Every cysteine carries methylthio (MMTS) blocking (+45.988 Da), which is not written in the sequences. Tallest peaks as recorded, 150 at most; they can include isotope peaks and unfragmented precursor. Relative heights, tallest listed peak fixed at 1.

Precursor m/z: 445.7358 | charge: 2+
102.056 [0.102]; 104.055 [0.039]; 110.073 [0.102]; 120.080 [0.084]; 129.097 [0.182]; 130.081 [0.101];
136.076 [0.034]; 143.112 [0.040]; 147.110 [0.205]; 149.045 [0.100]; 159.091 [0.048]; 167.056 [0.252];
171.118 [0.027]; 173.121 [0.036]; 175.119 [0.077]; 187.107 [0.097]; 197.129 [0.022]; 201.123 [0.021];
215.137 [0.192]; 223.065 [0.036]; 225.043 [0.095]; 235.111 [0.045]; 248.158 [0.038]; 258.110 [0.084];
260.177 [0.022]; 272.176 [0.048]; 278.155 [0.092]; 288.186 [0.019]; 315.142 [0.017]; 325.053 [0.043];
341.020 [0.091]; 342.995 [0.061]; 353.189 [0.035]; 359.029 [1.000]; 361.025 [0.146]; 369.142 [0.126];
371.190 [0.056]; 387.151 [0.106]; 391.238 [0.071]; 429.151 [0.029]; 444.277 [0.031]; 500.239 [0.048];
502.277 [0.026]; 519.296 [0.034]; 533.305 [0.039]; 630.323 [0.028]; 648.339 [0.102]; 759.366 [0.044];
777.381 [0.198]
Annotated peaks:
278.155 → y2+ +MK
391.238 → y3+ +L
519.296 → y4+ +Q
648.339 → y5+ +E
777.381 → y6+ +E
500.239 → b4+
630.323 → y5-H2O+
759.366 → y6-H2O+
215.137 → a2+
369.142 → internal EEQ-H2O
371.190 → internal EQL
387.151 → internal EEQ
102.056 → Imm-E
104.055 → Imm-M
Interpretation: IEEQLMK
Conf.: near certain
Modifications: none
Molecular formula: C38H67N9O13S
Mass error: -1.0 ppm
Share of listed intensity explained: 27%
Bonds covered: 5 of 6
Neutral mass: 889.457 Da

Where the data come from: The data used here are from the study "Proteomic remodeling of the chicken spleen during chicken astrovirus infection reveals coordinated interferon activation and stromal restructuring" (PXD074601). The analysed material came from Gallus gallus. The sample: strain: specific-pathogen-free White Leghorn; material: spleen; time: 4 days post-infection. Digested with trypsin. Data acquired on Q Exactive.